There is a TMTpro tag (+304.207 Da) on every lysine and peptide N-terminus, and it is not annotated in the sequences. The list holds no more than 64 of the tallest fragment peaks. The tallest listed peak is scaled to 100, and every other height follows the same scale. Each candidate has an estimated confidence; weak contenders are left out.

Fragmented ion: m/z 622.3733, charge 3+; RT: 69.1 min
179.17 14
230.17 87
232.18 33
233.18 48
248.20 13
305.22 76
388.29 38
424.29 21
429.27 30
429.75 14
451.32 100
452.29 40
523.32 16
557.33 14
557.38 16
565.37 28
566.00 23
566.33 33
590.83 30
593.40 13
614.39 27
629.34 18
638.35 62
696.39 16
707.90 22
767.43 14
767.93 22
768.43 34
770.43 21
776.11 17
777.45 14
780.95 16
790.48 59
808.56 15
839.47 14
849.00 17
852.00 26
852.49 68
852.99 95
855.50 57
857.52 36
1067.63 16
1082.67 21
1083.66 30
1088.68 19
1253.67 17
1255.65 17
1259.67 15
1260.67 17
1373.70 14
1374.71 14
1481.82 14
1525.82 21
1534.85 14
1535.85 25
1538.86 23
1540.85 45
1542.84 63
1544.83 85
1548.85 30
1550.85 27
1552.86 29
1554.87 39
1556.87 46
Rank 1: FADTQKDK (strong)
Modifications: only the fixed ones | Molecular formula: C65[13C]21H140N14[15N]6O24 | Calculated monoisotopic mass: 1864.0876 Da | Intensity explained: 18% | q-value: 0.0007 | Stretches of unproven order: T4-D7
Fragment ions: intact tag 305.22, a1 424.29, y1 451.32, b1 452.29, b2 523.32, y5++ 614.39, b3 638.35, b7++ 707.90

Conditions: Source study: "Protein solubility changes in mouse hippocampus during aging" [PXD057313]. The sample is from Mus musculus. Experimental condition: run type: fraction series; material: hippocampus; fraction: 8. Digestion protease: trypsin. Instrument: Orbitrap Exploris 480; fragmentation: HCD.